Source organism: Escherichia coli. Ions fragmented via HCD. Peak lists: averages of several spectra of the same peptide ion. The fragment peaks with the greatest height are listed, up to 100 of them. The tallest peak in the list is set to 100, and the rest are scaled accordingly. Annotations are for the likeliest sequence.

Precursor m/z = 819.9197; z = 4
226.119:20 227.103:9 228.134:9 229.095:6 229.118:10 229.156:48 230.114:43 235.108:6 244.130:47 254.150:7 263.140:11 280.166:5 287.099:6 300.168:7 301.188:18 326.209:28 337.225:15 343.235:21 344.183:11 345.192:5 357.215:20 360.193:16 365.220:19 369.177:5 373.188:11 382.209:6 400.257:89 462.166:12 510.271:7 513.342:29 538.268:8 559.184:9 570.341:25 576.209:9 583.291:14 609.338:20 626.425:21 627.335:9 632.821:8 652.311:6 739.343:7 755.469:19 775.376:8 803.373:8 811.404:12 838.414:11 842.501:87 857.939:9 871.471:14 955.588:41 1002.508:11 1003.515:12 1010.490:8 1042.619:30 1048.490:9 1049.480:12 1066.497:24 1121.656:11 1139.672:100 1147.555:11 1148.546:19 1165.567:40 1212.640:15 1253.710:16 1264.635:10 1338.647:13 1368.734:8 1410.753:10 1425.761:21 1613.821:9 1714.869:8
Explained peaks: 1139.672 is y11, 400.257 is y4, 842.501 is y8, 229.156 is y2-NH3, 244.130 is b3, 955.588 is y9, 1165.567 is b12, 1042.619 is y10, 513.342 is y5, 326.209 is y3-NH3, 570.341 is y11++, 1066.497 is b11, 343.235 is y3, 1425.761 is y14, 626.425 is y6, 226.119 is b3-H2O, 755.469 is y7, 1148.546 is b12-NH3, 1253.710 is y12, 1049.480 is b11-NH3, 373.188 is b4-H2O, 838.414 is b8, 1147.555 is b12-H2O, 1121.656 is y11-H2O, 1264.635 is b13, 1048.490 is b11-H2O, 857.939 is y17++, 627.335 is internal-PSLSEL, 1613.821 is y16, 228.134 is internal-QV, 538.268 is b5, 1714.869 is y17, 1368.734 is y13, 254.150 is internal-GPV, 510.271 is a5, 739.343 is b7, 652.311 is b6, 287.099 is internal-GDN, 235.108 is internal-SF, 229.095 is internal-GGN
Candidate: GVSFFNSVGGNVVAQVTGMGDNPSLSELIGPVK
Confidence: very strong
Next best: none
PTMs: none
Monoisotopic mass: 3275.6496 Da
Matched intensity: 70%
Bond coverage: 22 of 32
Taxon: Escherichia coli
Residues the ladder does not order: G1-S3, G9-N11, A14-V16, G18-M19, P31-K33